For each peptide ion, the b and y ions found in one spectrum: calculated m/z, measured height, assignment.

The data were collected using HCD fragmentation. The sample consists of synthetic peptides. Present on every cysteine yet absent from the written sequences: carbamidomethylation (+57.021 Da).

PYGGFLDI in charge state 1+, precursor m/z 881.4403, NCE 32
132.102 6 y1+
247.129 10 y2+
261.123 49 b2+
318.145 54 b3+
360.213 12 y3+
375.166 73 b4+
522.235 100 b5+
621.324 4 y6+
635.319 51 b6+
750.346 77 b7+
784.388 8 y7+

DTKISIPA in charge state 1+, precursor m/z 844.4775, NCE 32
187.108 23 y2+
300.192 11 y3+
345.177 29 b3+
458.261 75 b4+
545.293 100 b5+
658.377 65 b6+

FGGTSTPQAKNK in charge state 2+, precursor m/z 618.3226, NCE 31
147.113 8 y1+
205.097 23 b2+
261.156 23 y2+
262.119 15 b3+
343.203 3 y6++
363.166 14 b4+
389.251 14 y3+
393.727 3 y7++
437.243 4 y8++
460.288 15 y4+
487.767 10 y9++
516.278 21 y10++
544.788 35 y11++
551.246 5 b6+
685.399 100 y6+
786.447 28 y7+
847.394 3 b9+
873.479 42 y8+
974.527 8 y9+
975.489 6 b10+
1031.548 14 y10+
1088.569 17 y11+
1089.532 9 b11+

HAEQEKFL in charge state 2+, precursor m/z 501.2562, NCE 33
132.102 14 y1+
209.103 75 b2+
279.170 51 y2+
338.146 23 b3+
362.175 6 b6++
407.265 10 y3+
435.709 65 b7++
466.204 44 b4+
536.308 3 y4+
595.247 100 b5+
664.366 1 y5+
723.342 43 b6+
793.409 5 y6+
864.446 7 y7+
870.410 3 b7+

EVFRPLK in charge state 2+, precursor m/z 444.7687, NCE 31
147.113 73 y1+
229.118 19 b2+
260.197 10 y2+
330.713 8 y5++
357.250 17 y3+
380.247 8 y6++
513.351 19 y4+
629.341 5 b5+
660.419 100 y5+
742.425 20 b6+
759.488 7 y6+

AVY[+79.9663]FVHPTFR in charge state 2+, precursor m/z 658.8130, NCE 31
171.113 14 b2+
175.119 20 y1+
322.187 3 y2+
329.177 7 y5++
378.711 2 y6++
414.142 45 b3+
423.235 2 y3+
452.245 5 y7++
520.288 100 y4+
561.211 43 b4+
573.760 34 y8++
623.294 13 y9++
657.347 67 y5+
660.279 11 b5+
756.415 27 y6+
797.338 20 b6+
903.484 21 y7+
1146.513 33 y8+

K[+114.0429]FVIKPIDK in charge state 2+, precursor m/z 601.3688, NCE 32
147.113 19 y1+
262.140 37 y2+
375.224 6 y3+
390.214 23 b2+
414.261 2 b6++
472.277 100 y4+
480.300 3 y8++
489.282 52 b3+
528.316 7 b8++
600.372 38 y5+
602.366 32 b4+
713.456 42 y6+
730.461 8 b5+
812.524 70 y7+
827.514 3 b6+
940.598 12 b7+
959.592 29 y8+
1055.625 16 b8+

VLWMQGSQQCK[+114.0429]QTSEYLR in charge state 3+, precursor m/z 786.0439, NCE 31
175.119 37 y1+
213.160 51 b2+
288.203 21 y2+
399.239 56 b3+
451.266 37 y3+
530.280 10 b4+
569.796 8 y8++
580.309 27 y4+
649.812 14 y9++
667.341 63 y5+
713.841 9 y10++
768.389 100 y6+
777.870 7 y11++
794.872 3 b12++
821.386 20 y12++
849.897 64 y13++
896.447 88 y7+
913.926 34 y14++
979.446 68 y15++
1072.486 51 y16++
1138.585 30 y8+
1298.616 31 y9+
1426.674 19 y10+
1554.733 6 y11+
1698.786 8 y13+
1826.845 3 y14+

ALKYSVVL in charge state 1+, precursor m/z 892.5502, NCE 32
185.128 6 b2+
231.170 11 y2+
313.223 28 b3+
476.287 100 b4+
563.319 60 b5+
662.387 88 b6+
708.429 20 y6+
761.456 58 b7+